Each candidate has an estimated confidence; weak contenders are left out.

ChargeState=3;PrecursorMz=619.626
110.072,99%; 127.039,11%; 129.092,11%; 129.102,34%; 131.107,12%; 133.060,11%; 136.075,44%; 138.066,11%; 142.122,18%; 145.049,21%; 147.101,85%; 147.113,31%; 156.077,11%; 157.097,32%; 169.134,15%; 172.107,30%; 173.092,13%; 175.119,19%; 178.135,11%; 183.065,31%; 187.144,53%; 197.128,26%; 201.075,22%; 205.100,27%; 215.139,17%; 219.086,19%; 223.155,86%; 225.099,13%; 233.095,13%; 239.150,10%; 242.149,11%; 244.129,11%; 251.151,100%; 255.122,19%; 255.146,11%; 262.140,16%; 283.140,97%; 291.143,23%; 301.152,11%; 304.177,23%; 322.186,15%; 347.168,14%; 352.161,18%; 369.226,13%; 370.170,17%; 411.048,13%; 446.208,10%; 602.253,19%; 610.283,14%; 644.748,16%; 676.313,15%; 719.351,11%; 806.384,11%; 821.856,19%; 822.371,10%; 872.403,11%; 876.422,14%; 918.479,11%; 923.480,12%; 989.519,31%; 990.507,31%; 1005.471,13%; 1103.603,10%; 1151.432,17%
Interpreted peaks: y(1) +K at 147.11, y(2) +D at 262.14, y(5) +YAN at 610.28, y(6)²⁺ +E at 370.17, y(9) +HC[Carbamidomethyl]D at 1151.43, y(10)²⁺ +H at 644.75, y(14)²⁺ at 821.86, y(15)²⁺ +T at 872.40, b(2) +LT at 215.14, y(1)-H2O at 129.10, y(2)-H2O at 244.13, b(2)-H2O at 197.13, a(2) at 187.14, internal AAV at 242.15, Imm-H at 110.07, Imm-Y at 136.08
Likeliest peptide: LTAAVLHHC[Carbamidomethyl]DEYANDK [secure]
Mods: carbamidomethylation on C9; Calculated mass: 1855.8523 Da; Explained intensity: 29%; Bonds covered: 8 of 15; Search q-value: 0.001; Precursor neutral mass: 1855.856 Da; Order not shown by the fragments: A3-L6, H8-D10, Y12-N14

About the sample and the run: Sample species: Chlamydomonas reinhardtii. Sample details: strain: 21gr (CC-1690, mt+); genotype: wild type; material: cilia. Enzyme used for proteolysis: trypsin. Setup: Q Exactive HF, HCD.